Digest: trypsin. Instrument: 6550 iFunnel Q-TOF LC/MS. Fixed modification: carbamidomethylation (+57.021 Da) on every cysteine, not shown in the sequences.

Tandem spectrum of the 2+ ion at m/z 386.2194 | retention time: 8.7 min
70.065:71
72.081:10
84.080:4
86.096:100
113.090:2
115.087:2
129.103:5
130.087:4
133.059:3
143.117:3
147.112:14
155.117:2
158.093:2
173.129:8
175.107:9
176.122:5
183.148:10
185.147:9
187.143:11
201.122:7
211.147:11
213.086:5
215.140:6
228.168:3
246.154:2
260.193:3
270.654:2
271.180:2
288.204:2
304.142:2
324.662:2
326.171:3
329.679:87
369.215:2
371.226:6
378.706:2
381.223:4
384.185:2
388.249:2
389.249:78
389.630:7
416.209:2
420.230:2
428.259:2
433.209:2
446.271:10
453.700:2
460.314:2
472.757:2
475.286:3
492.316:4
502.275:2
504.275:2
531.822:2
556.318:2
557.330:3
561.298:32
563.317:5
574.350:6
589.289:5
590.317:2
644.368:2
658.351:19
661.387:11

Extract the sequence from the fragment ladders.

Precursor at m/z 386.2194 and 2+, hence neutral mass 770.424 Da.

Take water plus a proton (19.018) as the start and read the y series from the C-terminus:
y2 288.204: +269.186 = maybe L/I + R; order not shown
y3 389.249: +101.045 = T
y4 446.271: +57.022 = G
y5 561.298: +115.027 = perhaps D
y6 658.351: +97.053 = P
MH+ minus the last y ion: 113.08 = L/I

From these steps alone: LP<115.027>GT<269.186>. I and L are not distinguished.

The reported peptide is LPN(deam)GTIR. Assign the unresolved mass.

N(deam) weighs 115.027, for the gap of 115.027.
IR weighs 269.185, for the gap of 269.186.
The whole peptide comes to 770.429 Da, against 770.424 measured.

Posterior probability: 98%
Assignments: 288.204: y2; 389.249: y3; 446.271: y4; 561.298: y5; 658.351: y6; 329.679: y6 2+; 326.171: b3; 158.093: y1-NH3; 271.180: y2-NH3; 428.259: y4-H2O; 183.148: a2; 187.143: TI-CO internal; 213.086: PN(deam) internal; 215.140: TI internal; 70.065: immonium P; 86.096: immonium L/I